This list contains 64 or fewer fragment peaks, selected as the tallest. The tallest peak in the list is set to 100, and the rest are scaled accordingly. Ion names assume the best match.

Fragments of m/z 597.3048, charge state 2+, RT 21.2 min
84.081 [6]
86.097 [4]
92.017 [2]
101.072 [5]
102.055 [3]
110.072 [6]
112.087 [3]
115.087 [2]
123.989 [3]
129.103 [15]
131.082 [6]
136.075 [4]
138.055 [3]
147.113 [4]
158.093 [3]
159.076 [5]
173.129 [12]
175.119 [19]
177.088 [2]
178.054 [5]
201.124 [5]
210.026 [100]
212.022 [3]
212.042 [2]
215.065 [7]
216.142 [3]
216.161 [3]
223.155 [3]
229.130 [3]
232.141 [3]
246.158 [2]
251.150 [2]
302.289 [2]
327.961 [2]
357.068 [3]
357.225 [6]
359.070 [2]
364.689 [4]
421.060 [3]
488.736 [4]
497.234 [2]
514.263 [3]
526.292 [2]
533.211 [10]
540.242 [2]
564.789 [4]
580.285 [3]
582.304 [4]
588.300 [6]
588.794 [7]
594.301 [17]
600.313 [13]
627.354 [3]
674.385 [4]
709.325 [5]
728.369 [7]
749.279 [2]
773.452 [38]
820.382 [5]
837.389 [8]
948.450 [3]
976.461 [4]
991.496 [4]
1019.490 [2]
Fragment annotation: 175.119 y1 | 594.301 y5 | 600.313 b5 | 173.129 a2 | 837.389 y7 | 588.794 parent-NH3++ | 357.225 b3 | 588.300 parent-H2O++ | 201.124 b2 | 709.325 y6 | 101.072 imm(Q) | 976.461 y8-NH3 | 136.075 imm(Y) | 86.097 imm(L/I) | 582.304 b5-H2O | 991.496 a9 | 488.736 y8-NH3++ | 158.093 y1-NH3 | 112.087 imm(R-NH3) | 948.450 b8 | 229.130 y2-NH3 | 246.158 y2 | 1019.490 b9
Possible peptides:
  SLRQDGYQAR, 99%
Calculated monoisotopic mass: 1192.5949 Da | Cleavages seen: 6 of 9 | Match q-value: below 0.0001 | From protein: RNA helicase (Esi_0104_0010, D7FGZ5) | Residues the ladder does not order: S1-L2, G6-Q8

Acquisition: The biological source of the sample is Ectocarpus siliculosus. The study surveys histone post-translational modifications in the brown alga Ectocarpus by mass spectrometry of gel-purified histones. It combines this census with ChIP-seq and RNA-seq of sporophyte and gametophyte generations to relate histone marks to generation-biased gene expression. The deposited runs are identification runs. Recorded for this sample: strain: Ec32; material: histones from isolated nuclei; extract: acid-extracted histones, SDS-PAGE gel band, protease digest. Peptides were produced with trypsin as the protease. The measurements used Q Exactive HF-X as the mass spectrometer and HCD for fragmentation.